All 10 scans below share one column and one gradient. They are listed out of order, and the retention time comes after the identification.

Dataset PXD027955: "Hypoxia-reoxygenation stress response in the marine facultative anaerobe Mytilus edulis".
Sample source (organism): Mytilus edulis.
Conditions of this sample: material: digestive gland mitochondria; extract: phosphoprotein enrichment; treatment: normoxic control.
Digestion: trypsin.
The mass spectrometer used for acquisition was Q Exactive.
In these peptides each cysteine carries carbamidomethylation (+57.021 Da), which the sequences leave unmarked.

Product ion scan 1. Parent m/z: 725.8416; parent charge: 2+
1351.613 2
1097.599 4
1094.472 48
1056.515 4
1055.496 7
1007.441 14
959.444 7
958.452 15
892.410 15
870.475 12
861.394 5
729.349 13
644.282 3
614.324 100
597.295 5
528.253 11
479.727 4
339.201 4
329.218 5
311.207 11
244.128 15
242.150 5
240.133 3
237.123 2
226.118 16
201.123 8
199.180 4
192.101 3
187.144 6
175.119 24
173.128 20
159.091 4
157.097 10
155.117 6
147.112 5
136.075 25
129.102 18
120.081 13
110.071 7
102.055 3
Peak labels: 129.102 = a(2), 136.075 = imm Y, 157.097 = b(2), 173.128 = internal SI-CO, 175.119 = y(1), 201.123 = internal SI, 226.118 = b(3)-H2O, 244.128 = b(3), 339.201 = b(4)-H2O, 597.295 = y(5)-NH3, 614.324 = y(5), 729.349 = y(6), 892.410 = y(7), 1007.441 = y(8), 1094.472 = y(9), 1351.613 = y(12)
Putative peptide: VGSISDYDPINDR, probability 99%
tR = 84.4 min

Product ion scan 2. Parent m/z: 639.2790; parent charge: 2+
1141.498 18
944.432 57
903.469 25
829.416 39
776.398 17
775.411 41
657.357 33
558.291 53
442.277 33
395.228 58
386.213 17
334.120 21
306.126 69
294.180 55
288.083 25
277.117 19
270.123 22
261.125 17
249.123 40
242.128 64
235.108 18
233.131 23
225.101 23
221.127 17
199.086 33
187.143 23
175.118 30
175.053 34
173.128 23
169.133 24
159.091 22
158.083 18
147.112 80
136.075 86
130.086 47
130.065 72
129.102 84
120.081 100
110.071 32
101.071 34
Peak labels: 120.081 = imm F, 129.102 = y(1)-H2O, 130.086 = y(1)-NH3, 136.075 = imm Y, 147.112 = y(1), 159.091 = imm W, 221.127 = internal TF-CO, 249.123 = internal TF, 270.123 = b(2)-CH4SO, 288.083 = internal DGD, 294.180 = y(2), 306.126 = a(2), 334.120 = b(2), 395.228 = y(3), 558.291 = y(4), 657.357 = y(5), 944.432 = y(8)
Putative peptide: M(ox)WDGDVYTFK, probability 99%
tR = 88.3 min

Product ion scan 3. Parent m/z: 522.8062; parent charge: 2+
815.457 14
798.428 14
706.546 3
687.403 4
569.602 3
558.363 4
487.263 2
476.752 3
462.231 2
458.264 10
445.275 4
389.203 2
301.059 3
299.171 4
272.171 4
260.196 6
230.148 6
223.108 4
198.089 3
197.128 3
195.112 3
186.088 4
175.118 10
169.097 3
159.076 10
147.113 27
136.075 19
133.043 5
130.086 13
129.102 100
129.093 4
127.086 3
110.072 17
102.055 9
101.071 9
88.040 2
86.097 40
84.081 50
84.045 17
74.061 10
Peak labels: 74.061 = a(1), 84.045 = imm E-H2O, 84.081 = imm K-NH3, 86.097 = imm L/I, 101.071 = imm Q, 102.055 = imm E, 129.102 = y(1)-H2O, 130.086 = y(1)-NH3, 147.113 = y(1), 230.148 = b(2), 260.196 = y(2), 299.171 = internal LGQ, 445.275 = y(4), 558.363 = y(5), 687.403 = y(6), 798.428 = y(7)-NH3, 815.457 = y(7)
Putative peptide: TKQELGQLK, probability 99%
tR = 17.4 min

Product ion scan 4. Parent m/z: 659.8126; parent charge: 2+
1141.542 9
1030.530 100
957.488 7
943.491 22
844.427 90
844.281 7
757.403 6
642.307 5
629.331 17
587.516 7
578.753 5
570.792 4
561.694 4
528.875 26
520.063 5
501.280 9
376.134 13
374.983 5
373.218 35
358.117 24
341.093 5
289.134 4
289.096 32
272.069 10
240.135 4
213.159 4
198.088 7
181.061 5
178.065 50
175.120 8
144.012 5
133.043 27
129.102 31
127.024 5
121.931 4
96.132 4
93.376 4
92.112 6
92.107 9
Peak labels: 133.043 = a(1), 175.120 = y(1), 272.069 = b(2)-NH3, 289.096 = b(2), 358.117 = b(3)-H2O, 373.218 = y(3), 376.134 = b(3), 501.280 = y(4), 570.792 = y(10)-H2O++, 629.331 = y(5), 757.403 = y(6), 844.427 = y(7), 943.491 = y(8), 1030.530 = y(9), 1141.542 = y(10)-NH3
Putative peptide: CQSVSQQQPTR, probability 99%
tR = 13.3 min

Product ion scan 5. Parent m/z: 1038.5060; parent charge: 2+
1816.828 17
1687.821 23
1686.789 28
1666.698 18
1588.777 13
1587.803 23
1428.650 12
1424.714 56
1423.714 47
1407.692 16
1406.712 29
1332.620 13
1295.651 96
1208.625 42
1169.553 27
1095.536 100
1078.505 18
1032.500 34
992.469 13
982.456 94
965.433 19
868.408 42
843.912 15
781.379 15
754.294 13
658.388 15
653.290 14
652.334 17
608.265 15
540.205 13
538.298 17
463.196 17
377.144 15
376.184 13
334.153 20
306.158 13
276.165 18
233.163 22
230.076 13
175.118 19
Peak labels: 175.118 = y(1), 230.076 = internal DN, 233.163 = a(2), 276.165 = y(2), 376.184 = b(3), 377.144 = internal FDN, 538.298 = y(4), 540.205 = internal FDNY, 652.334 = y(5), 653.290 = b(5), 781.379 = y(6), 868.408 = y(7), 965.433 = y(8)-NH3, 982.456 = y(8), 1078.505 = y(9)-NH3, 1095.536 = y(9), 1208.625 = y(10), 1295.651 = y(11), 1423.714 = y(12), 1424.714 = y(12) 13C
Putative peptide: IFDNYQSLLNSENYVTR, probability 99%
tR = 122.7 min

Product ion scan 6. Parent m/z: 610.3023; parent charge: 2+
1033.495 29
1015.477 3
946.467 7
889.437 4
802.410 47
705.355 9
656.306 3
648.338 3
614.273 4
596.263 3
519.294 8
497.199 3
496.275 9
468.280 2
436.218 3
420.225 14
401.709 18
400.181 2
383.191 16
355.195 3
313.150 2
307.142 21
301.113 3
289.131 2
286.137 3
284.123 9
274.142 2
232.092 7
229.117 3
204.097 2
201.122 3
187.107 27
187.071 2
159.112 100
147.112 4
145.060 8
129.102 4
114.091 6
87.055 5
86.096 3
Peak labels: 86.096 = imm L/I, 129.102 = y(1)-H2O, 145.060 = internal SG, 147.112 = y(1), 159.112 = a(2), 187.071 = internal GE, 187.107 = b(2), 201.122 = internal EV-CO, 229.117 = internal EV, 232.092 = internal SGS, 274.142 = b(3), 284.123 = internal PGE, 286.137 = internal GEV, 289.131 = y(2)-H2O, 307.142 = y(2), 313.150 = b(4)-H2O, 383.191 = internal PGEV, 400.181 = b(5)-H2O, 401.709 = y(7)++, 420.225 = y(3), 436.218 = y(8)-H2O++, 496.275 = internal PGEVI, 519.294 = y(4), 648.338 = y(5), 656.306 = internal PGEVIC, 705.355 = y(6), 802.410 = y(7), 889.437 = y(8), 946.467 = y(9), 1015.477 = y(10)-H2O, 1033.495 = y(10)
Putative peptide: SVSGSPGEVICK, probability 99%
tR = 41.2 min

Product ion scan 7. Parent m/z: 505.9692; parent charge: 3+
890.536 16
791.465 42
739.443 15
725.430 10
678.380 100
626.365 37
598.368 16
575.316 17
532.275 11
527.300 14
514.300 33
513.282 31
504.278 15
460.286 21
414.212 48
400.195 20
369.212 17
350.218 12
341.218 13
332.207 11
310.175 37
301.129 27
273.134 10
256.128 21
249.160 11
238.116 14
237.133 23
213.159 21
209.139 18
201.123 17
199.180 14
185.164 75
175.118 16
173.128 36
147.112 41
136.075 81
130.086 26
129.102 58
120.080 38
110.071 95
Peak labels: 110.071 = imm H, 129.102 = y(1)-H2O, 130.086 = y(1)-NH3, 136.075 = imm Y, 147.112 = y(1), 185.164 = a(2), 209.139 = internal HV-CO, 213.159 = b(2), 237.133 = internal HV, 238.116 = internal PGT-H2O, 256.128 = internal PGT, 273.134 = internal YH-CO, 301.129 = internal YH, 310.175 = y(2), 350.218 = internal HVI, 369.212 = internal IPGT, 400.195 = internal YHV, 414.212 = internal LYH, 513.282 = internal LYHV, 514.300 = y(9)++, 532.275 = internal PGTIY, 598.368 = a(5), 626.365 = b(5), 678.380 = y(6), 725.430 = b(6), 791.465 = y(7), 890.536 = y(8)
Putative peptide: VLLYHVIPGTIYK, probability 99%
tR = 84.1 min

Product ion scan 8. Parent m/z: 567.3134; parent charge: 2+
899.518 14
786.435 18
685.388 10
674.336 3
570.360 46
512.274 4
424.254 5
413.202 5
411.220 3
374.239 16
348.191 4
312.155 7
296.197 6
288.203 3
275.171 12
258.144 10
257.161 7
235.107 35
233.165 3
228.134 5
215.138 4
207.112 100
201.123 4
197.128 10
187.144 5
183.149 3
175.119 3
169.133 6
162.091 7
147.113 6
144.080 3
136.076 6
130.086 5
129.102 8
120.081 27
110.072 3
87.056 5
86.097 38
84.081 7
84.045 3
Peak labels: 84.045 = imm Q-NH3, 84.081 = imm K-NH3, 86.097 = imm L/I, 120.081 = imm F, 129.102 = y(1)-H2O, 130.086 = y(1)-NH3, 147.113 = y(1), 169.133 = internal PV-CO, 187.144 = internal LT-CO, 197.128 = internal PV, 207.112 = a(2), 215.138 = internal LT, 228.134 = internal VQ, 235.107 = b(2), 257.161 = y(2)-H2O, 258.144 = y(2)-NH3, 275.171 = y(2), 296.197 = internal PVV, 312.155 = internal DPV, 348.191 = b(3), 374.239 = y(3), 411.220 = internal DPVV, 413.202 = internal TDPV, 424.254 = internal PVVQ, 570.360 = y(5), 685.388 = y(6), 786.435 = y(7), 899.518 = y(8)
Putative peptide: SFLTDPVVQK, probability 99%
tR = 77.1 min

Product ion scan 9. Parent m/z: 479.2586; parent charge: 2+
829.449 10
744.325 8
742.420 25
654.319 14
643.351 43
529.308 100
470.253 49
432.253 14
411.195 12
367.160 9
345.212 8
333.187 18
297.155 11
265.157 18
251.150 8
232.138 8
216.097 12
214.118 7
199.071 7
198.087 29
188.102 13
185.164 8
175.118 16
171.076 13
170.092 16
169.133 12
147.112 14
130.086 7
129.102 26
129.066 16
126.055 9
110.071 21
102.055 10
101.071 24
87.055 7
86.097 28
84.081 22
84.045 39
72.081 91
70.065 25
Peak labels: 70.065 = imm P, 72.081 = imm V, 84.045 = imm Q-NH3, 87.055 = imm N, 101.071 = a(1), 175.118 = y(1), 188.102 = a(2), 198.087 = b(2)-H2O, 199.071 = b(2)-NH3, 214.118 = internal VN, 216.097 = b(2), 232.138 = y(2), 265.157 = y(5)++, 297.155 = b(3)-H2O, 333.187 = y(3), 411.195 = b(4)-H2O, 432.253 = y(4), 470.253 = prec-H2O++, 529.308 = y(5), 643.351 = y(6), 742.420 = y(7), 829.449 = y(8)
Putative peptide: QSVNPVTGR, probability 99%
tR = 25.6 min

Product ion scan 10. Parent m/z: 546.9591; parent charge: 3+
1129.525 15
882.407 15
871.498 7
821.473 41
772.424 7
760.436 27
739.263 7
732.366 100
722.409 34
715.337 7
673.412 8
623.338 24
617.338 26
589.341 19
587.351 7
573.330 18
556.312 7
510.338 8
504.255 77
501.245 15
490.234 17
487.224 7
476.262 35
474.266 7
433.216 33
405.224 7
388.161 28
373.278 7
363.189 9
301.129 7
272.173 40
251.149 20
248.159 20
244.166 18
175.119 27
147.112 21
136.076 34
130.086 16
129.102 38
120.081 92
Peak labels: 120.081 = imm F, 129.102 = y(1)-H2O, 130.086 = y(1)-NH3, 136.076 = imm Y, 147.112 = y(1), 251.149 = internal HI, 301.129 = internal YH, 373.278 = y(3), 388.161 = internal SYH, 405.224 = a(3), 433.216 = b(3), 476.262 = a(4), 487.224 = b(4)-NH3, 501.245 = internal SYHI, 504.255 = b(4), 510.338 = y(4), 589.341 = a(5), 617.338 = b(5), 715.337 = b(6)-NH3, 732.366 = b(6), 760.436 = y(6), 1129.525 = b(9)
Putative peptide: RFEALDFSYHILK, probability 99%
tR = 97.0 min